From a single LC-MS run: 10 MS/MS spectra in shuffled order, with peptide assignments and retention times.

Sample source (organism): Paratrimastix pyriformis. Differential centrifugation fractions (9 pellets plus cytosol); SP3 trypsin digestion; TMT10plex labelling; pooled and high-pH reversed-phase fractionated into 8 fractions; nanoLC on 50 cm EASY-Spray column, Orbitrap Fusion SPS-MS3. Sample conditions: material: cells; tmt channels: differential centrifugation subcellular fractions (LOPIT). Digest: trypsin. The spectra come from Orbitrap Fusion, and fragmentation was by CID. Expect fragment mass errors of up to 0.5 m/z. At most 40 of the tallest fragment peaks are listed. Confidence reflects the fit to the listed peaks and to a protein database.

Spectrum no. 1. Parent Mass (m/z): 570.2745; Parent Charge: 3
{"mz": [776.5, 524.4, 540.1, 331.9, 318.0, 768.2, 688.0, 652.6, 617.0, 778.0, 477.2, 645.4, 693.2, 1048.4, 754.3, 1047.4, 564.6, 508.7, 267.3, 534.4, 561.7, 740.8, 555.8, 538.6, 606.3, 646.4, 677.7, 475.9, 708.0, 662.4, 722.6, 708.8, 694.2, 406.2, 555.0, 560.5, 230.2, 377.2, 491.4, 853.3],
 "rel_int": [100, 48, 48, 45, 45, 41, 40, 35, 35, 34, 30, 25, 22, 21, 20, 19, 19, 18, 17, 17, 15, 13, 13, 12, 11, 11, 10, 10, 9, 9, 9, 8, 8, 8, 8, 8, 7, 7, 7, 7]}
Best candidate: [+229.1629]-FREPPC[+57.0215]SEAAC[+57.0215]R
Certainty: 99%
Fragment annotation: 267.3 -> b2++ | 331.9 -> b3++ | 377.2 -> b1 | 406.2 -> y3 | 475.9 -> y8++ | 477.2 -> y4 | 508.7 -> b6++ | 524.4 -> y9++ | 564.6 -> prec-H2O+++ | 606.3 -> y5 | 617.0 -> b8++ | 645.4 -> b3-NH3 | 646.4 -> b3-NH3 isotope | 652.6 -> b9++ | 662.4 -> b3 | 688.0 -> b10++ | 693.2 -> y6 | 694.2 -> y6 isotope | 768.2 -> b11++ | 853.3 -> y7 | 1047.4 -> y9
Recorded at 50.0 min

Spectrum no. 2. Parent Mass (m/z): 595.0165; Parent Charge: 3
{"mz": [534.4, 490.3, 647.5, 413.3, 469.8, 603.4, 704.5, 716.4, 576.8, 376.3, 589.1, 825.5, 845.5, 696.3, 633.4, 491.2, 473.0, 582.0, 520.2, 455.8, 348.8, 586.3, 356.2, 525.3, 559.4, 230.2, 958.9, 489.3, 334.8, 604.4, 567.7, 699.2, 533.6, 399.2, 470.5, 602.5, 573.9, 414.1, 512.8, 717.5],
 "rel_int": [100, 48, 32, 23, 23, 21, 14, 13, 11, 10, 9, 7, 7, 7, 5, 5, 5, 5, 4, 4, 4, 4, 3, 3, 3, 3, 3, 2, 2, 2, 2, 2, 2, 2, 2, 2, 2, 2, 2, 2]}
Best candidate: [+229.1629]-EVTHELELINK[+229.1629]
Certainty: 99%
Fragment annotation: 348.8 -> b4++ | 376.3 -> y1 | 413.3 -> b5++ | 469.8 -> b6++ | 490.3 -> y2 | 491.2 -> y2 isotope | 525.3 -> b7-H2O++ | 534.4 -> b7++ | 559.4 -> b3 | 586.3 -> y3-NH3 | 589.1 -> prec-H2O+++ | 603.4 -> y3 | 604.4 -> y3 isotope | 647.5 -> b9++ | 696.3 -> b4 | 704.5 -> b10++ | 716.4 -> y4 | 717.5 -> y4 isotope | 825.5 -> b5 | 845.5 -> y5
Recorded at 93.1 min

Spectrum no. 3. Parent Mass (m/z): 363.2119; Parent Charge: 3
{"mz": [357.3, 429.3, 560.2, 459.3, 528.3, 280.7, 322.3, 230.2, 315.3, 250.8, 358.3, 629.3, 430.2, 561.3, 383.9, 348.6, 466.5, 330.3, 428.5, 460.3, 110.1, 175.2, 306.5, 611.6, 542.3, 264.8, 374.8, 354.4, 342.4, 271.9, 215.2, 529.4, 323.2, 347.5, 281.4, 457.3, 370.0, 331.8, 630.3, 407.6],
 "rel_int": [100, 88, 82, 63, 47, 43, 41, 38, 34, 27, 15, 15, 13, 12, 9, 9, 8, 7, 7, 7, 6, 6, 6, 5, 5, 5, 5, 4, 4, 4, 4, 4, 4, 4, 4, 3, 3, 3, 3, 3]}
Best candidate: [+229.1629]-QAVTHFR
Certainty: 99%
Fragment annotation: 110.1 -> Imm-H | 175.2 -> y1 | 230.2 -> y3++ | 280.7 -> y4++ | 315.3 -> b4++ | 322.3 -> y2 | 357.3 -> prec-H2O+++ | 383.9 -> b5++ | 429.3 -> b2 | 430.2 -> b2 isotope | 457.3 -> b6++ | 459.3 -> y3 | 460.3 -> y3 isotope | 528.3 -> b3 | 529.4 -> b3 isotope | 560.2 -> y4 | 561.3 -> y4 isotope | 629.3 -> b4 | 630.3 -> b4 isotope
Recorded at 38.8 min

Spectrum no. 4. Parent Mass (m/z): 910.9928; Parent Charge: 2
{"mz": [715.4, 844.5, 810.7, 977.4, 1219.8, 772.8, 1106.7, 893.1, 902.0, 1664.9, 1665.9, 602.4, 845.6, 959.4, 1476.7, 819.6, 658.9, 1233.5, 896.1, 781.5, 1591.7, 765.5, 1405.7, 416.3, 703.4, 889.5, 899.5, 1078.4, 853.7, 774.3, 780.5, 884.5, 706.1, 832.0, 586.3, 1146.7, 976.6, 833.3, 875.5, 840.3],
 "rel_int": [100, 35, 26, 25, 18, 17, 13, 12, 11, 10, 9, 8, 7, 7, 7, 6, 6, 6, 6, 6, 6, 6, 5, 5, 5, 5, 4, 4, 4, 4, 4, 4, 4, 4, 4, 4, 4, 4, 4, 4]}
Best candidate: [+42.0106]-SFDLK[+229.1629]DEIWALGR
Certainty: 99%
Fragment annotation: 416.3 -> y4 | 602.4 -> y5 | 658.9 -> y9++ | 703.4 -> b9++ | 715.4 -> y6 | 772.8 -> y11++ | 844.5 -> y7 | 902.0 -> prec-H2O++ | 977.4 -> b6 | 1106.7 -> b7 | 1219.8 -> b8 | 1405.7 -> b9 | 1476.7 -> b10
Recorded at 155.1 min

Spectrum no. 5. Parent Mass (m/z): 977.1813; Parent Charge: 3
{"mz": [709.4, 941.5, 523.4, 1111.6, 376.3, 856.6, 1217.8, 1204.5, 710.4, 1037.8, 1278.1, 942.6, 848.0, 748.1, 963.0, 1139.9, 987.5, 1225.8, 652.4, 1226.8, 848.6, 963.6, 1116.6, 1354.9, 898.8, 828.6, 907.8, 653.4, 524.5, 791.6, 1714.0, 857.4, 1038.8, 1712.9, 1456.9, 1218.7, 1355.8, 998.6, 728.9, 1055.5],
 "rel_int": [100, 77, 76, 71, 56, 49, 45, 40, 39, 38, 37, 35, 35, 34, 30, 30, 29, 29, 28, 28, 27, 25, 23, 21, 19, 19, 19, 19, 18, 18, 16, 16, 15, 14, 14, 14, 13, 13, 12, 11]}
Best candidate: [+229.1629]-ELDQLLGGGIETGSITEMFGEFK[+229.1629]
Certainty: 99%
Fragment annotation: 376.3 -> y1 | 523.4 -> y2 | 524.5 -> y2 isotope | 652.4 -> y3 | 709.4 -> y4 | 710.4 -> y4 isotope | 748.1 -> b13-H2O++ | 791.6 -> b14-H2O++ | 828.6 -> b5 | 848.0 -> b15-H2O++ | 856.6 -> y5 | 857.4 -> y5 isotope | 898.8 -> b16-H2O++ | 907.8 -> b16++ | 941.5 -> b6 | 942.6 -> b6 isotope | 963.0 -> b17-H2O++ | 987.5 -> y6 | 998.6 -> b7 | 1037.8 -> b18++ | 1055.5 -> b8 | 1116.6 -> y7 | 1139.9 -> b20++ | 1204.5 -> b21++ | 1217.8 -> y8 | 1218.7 -> y8 isotope | 1225.8 -> b10 | 1226.8 -> b10 isotope | 1278.1 -> b22++ | 1354.9 -> b11 | 1355.8 -> b11 isotope | 1712.9 -> b15 | 1714.0 -> b15 isotope
Recorded at 180.2 min

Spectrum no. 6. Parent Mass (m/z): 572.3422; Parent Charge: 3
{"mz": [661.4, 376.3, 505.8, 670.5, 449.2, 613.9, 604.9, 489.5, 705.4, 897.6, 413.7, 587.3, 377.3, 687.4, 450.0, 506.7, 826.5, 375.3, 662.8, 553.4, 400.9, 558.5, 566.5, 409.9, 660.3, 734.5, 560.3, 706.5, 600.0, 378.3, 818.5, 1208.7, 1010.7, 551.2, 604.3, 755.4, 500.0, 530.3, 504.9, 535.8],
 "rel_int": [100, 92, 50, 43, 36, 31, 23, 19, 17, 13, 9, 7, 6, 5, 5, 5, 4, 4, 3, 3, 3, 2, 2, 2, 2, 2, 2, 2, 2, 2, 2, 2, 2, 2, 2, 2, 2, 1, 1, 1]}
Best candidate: [+229.1629]-ANTAPAAAIESIK[+229.1629]
Certainty: 99%
Fragment annotation: 376.3 -> y1 | 377.3 -> y1 isotope | 409.9 -> y5++ | 413.7 -> b7++ | 449.2 -> b8++ | 489.5 -> y2 | 505.8 -> b9++ | 558.5 -> y3-H2O | 566.5 -> prec-H2O+++ | 587.3 -> b4 | 604.9 -> b11-H2O++ | 613.9 -> b11++ | 661.4 -> b12-H2O++ | 670.5 -> b12++ | 687.4 -> y4-H2O | 705.4 -> y4 | 706.5 -> y4 isotope | 755.4 -> b6 | 818.5 -> y5 | 826.5 -> b7 | 897.6 -> b8 | 1010.7 -> b9
Recorded at 96.9 min

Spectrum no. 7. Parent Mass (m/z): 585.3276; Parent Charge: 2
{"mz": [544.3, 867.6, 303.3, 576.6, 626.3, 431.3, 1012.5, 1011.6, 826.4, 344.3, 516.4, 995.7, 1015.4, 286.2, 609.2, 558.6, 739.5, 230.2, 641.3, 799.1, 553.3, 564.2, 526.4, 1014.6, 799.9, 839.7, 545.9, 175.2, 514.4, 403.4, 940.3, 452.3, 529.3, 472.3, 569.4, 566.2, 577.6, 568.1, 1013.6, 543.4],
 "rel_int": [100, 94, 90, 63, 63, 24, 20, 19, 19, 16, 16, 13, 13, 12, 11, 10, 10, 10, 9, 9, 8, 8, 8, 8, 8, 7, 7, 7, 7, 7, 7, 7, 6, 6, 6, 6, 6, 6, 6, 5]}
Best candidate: [+229.1629]-NSLPPEQR
Certainty: 99%
Fragment annotation: 175.2 -> y1 | 286.2 -> y2-NH3 | 303.3 -> y2 | 344.3 -> b1 | 403.4 -> a2 | 431.3 -> b2 | 516.4 -> a3 | 526.4 -> b3-H2O | 529.3 -> y4 | 544.3 -> b3 | 576.6 -> prec-H2O++ | 609.2 -> y5-NH3 | 626.3 -> y5 | 641.3 -> b4 | 739.5 -> y6 | 826.4 -> y7 | 867.6 -> b6 | 995.7 -> b7
Recorded at 44.1 min

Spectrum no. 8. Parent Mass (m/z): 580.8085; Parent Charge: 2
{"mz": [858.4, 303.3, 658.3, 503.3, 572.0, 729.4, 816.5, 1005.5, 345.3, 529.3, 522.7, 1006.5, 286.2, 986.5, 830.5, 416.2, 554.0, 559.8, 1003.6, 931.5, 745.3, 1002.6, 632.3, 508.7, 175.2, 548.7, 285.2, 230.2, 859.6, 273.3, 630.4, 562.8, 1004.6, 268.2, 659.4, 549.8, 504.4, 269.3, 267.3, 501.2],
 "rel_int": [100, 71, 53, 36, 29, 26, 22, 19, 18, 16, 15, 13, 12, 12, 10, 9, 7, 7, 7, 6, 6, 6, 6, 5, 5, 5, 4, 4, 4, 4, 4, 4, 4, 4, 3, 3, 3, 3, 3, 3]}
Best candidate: [+229.1629]-DALEAEQR
Certainty: 99%
Fragment annotation: 175.2 -> y1 | 285.2 -> y2-H2O | 286.2 -> y2-NH3 | 303.3 -> y2 | 345.3 -> b1 | 416.2 -> b2 | 501.2 -> a3 | 503.3 -> y4 | 504.4 -> y4 isotope | 529.3 -> b3 | 572.0 -> prec-H2O++ | 630.4 -> a4 | 632.3 -> y5 | 658.3 -> b4 | 659.4 -> b4 isotope | 729.4 -> b5 | 745.3 -> y6 | 816.5 -> y7 | 830.5 -> a6 | 858.4 -> b6 | 859.6 -> b6 isotope | 986.5 -> b7
Recorded at 48.2 min

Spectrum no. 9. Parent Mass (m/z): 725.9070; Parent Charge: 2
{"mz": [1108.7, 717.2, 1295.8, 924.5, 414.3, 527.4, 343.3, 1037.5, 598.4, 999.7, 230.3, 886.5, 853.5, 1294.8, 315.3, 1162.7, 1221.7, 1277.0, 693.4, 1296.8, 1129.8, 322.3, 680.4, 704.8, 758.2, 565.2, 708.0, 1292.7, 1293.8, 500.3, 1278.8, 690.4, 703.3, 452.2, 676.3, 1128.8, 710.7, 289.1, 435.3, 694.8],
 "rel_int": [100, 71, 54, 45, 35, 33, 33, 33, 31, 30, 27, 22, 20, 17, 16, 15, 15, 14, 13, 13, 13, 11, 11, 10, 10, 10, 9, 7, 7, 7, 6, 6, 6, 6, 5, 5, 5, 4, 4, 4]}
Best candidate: [+229.1629]-IALAC[+57.0215]QLYNR
Certainty: 99%
Fragment annotation: 289.1 -> y2 | 315.3 -> a1 | 343.3 -> b1 | 414.3 -> b2 | 435.3 -> y3-NH3 | 452.2 -> y3 | 527.4 -> b3 | 565.2 -> y4 | 598.4 -> b4 | 676.3 -> y5-NH3 | 693.4 -> y5 | 717.2 -> prec-H2O++ | 853.5 -> y6 | 886.5 -> b6 | 924.5 -> y7 | 999.7 -> b7 | 1037.5 -> y8 | 1108.7 -> y9 | 1162.7 -> b8
Recorded at 99.4 min

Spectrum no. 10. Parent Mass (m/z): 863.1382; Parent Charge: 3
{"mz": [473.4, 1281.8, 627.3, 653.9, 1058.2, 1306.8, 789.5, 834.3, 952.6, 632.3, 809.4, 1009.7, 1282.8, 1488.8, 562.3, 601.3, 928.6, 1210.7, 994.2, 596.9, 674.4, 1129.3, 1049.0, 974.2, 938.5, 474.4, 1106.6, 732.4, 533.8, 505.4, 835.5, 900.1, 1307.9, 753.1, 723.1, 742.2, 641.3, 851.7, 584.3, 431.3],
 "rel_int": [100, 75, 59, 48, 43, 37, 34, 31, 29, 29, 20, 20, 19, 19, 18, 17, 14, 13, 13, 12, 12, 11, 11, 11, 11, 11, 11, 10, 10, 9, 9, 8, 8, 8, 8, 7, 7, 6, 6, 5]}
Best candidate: [+229.1629]-SNPVPTLAGGSAPGSLYGMQPK[+229.1629]
Certainty: 99%
Fragment annotation: 431.3 -> b2 | 473.4 -> y2 | 474.4 -> y2 isotope | 505.4 -> b8++ | 533.8 -> y7++ or b9++ | 584.3 -> y3-NH3 | 596.9 -> b11-H2O++ | 601.3 -> y3 | 627.3 -> b4 | 632.3 -> b12-H2O++ | 641.3 -> b12++ | 653.9 -> y10++ | 732.4 -> y4 | 789.5 -> y5 | 900.1 -> b17++ | 928.6 -> b18++ | 938.5 -> b7 | 952.6 -> y6 | 994.2 -> b19++ | 1009.7 -> b8 | 1049.0 -> b20-H2O++ | 1058.2 -> b20++ | 1106.6 -> b21++ or b10-NH3 | 1210.7 -> b11 | 1281.8 -> b12 | 1282.8 -> b12 isotope | 1306.8 -> y10 | 1307.9 -> y10 isotope
Recorded at 116.4 min